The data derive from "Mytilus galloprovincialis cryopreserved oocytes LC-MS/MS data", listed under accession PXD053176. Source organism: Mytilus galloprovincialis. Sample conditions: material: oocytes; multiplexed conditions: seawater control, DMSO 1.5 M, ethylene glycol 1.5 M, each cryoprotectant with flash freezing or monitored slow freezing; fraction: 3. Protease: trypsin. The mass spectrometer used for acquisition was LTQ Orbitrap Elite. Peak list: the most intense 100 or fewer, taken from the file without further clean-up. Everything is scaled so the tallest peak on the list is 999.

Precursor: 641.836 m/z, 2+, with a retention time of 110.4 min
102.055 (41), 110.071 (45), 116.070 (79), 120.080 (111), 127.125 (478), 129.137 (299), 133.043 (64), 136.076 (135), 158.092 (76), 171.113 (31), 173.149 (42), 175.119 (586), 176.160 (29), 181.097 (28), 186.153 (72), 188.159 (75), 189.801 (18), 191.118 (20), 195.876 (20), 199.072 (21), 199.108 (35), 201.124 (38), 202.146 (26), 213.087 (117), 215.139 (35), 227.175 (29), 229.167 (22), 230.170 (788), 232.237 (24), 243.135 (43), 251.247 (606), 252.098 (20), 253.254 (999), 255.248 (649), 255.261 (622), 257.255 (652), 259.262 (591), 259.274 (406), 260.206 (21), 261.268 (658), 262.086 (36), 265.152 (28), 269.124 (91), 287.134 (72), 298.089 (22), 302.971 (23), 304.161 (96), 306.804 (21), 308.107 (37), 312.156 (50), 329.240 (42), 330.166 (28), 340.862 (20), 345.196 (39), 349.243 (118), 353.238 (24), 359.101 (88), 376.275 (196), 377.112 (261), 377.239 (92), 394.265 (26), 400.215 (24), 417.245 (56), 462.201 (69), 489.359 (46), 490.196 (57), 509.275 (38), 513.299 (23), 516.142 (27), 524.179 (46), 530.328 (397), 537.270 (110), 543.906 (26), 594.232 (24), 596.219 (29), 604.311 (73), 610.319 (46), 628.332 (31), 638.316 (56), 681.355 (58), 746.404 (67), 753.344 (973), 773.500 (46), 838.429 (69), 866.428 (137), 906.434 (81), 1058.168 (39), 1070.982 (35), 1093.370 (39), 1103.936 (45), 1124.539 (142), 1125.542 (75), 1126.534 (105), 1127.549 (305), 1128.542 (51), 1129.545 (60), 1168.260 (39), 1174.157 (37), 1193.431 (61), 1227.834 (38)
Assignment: (tmt)-FC(cam)TDIIER
Posterior probability: 99%
Modifications: a TMT 6/10/11-plex tag on the N-terminus and carbamidomethylation on C2 | Molecular formula: C53[13C]4H92N13[15N]O17S | Theoretical neutral mass: 1281.6590 Da | Matched intensity: 39% | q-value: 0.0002 | Protein match: Golgi apparatus protein 1 (MGAL_10B091160, A0A8B6HJY5) | Measured neutral mass: 1281.657 Da | Stretches of unproven order: none
Ion assignments:
mz,ion
753.34,b4
230.17,intact tag
175.12,y1
127.13,tag reporter
530.33,y4
129.14,tag reporter
377.11,internal C(cam)TD
866.43,b5
349.24,a1
120.08,immonium F
537.27,b2
304.16,y2
377.24,b1
359.10,internal C(cam)TD-H2O
906.43,y7
158.09,y1-NH3
287.13,y2-NH3
838.43,a5
746.40,y6
133.04,immonium C(cam)
490.20,internal C(cam)TDI
638.32,b3
417.25,y3
312.16,internal TDI-H2O
610.32,a3
102.06,immonium E
509.28,a2
628.33,y5-NH3
330.17,internal TDI
400.22,y3-NH3
513.30,y4-NH3